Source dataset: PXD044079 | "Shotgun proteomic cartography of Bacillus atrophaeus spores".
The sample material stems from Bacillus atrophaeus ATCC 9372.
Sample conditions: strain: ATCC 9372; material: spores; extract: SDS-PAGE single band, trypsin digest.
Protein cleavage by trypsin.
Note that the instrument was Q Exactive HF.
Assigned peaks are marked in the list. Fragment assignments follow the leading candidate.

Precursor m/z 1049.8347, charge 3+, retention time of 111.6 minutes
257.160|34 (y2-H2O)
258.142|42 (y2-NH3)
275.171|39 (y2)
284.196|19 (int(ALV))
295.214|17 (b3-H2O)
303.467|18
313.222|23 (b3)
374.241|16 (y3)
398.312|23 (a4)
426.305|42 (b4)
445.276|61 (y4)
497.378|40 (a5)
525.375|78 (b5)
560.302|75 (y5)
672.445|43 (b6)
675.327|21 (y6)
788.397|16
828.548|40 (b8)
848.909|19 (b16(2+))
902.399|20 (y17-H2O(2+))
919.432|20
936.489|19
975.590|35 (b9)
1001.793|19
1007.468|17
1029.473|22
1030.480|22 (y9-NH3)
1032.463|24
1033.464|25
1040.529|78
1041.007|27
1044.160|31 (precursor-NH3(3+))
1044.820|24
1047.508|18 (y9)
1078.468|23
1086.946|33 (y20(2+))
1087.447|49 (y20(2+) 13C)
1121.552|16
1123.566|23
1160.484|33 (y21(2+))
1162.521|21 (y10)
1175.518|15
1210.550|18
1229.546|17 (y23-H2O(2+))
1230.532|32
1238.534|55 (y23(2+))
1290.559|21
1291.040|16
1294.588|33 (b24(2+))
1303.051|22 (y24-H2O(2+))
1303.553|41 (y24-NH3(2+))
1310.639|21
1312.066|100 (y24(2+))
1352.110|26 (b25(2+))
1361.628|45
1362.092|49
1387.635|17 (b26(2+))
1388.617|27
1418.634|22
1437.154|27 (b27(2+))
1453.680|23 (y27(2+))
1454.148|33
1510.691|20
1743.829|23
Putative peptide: KLALVFGVFPESGQNATSTDQMLDDAVQK, carrying a calcium ion in place of two protons (+37.947 Da) at an undetermined site, 0.90
Taxon: Bacillus atrophaeus | Precursor neutral mass: 3146.482 Da